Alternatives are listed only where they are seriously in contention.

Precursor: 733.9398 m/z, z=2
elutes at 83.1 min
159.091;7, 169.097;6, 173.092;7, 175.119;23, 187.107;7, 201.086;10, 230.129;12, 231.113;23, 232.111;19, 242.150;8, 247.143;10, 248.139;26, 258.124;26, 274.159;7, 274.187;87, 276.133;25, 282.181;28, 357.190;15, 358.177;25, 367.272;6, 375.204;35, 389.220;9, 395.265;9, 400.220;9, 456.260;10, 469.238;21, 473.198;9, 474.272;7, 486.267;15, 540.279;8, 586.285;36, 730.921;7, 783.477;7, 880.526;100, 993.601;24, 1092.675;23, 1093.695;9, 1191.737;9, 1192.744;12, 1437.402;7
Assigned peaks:
ion	m/z
PA internal	169.097
y1	175.119
FV internal	247.143
a2	248.139
b2-H2O	258.124
y2	274.187
b2	276.133
LPA internal	282.181
b3-H2O	357.190
b3-NH3	358.177
b3	375.204
y3	389.220
LPAL internal	395.265
b4-H2O	456.260
y4-NH3	469.238
b4	474.272
y4	486.267
y7	783.477
y8	880.526
y9	993.601
y10	1092.675
y11	1191.737
y11 isotope	1192.744
Ranking: {"QFVVLPALIPDVR": "confident, 99%"}
Modified residues: none
Calculated mass: 1465.8657 Da
Intensity explained: 74%
Protein match: Puromycin N-acetyltransferase (MMYC01_209073, A0A175VXE8)
Location: 2-14
Residues whose order the peaks leave open: Q1-F2, A7-I9

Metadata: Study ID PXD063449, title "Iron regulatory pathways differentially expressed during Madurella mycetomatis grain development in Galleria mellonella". Material from Madurella mycetomatis was analysed. Sample details: strain: MM55; material: mycelia; treatment: iron limitation; time: 7 days; medium: iron-deplete yeast nitrogen base with glucose and glutamine, pH 6.5; extract: SDS lysate, FASP tryptic digest. Enzymatic digestion was performed using trypsin. The instrument in this experiment was Q Exactive; ions were fragmented by HCD.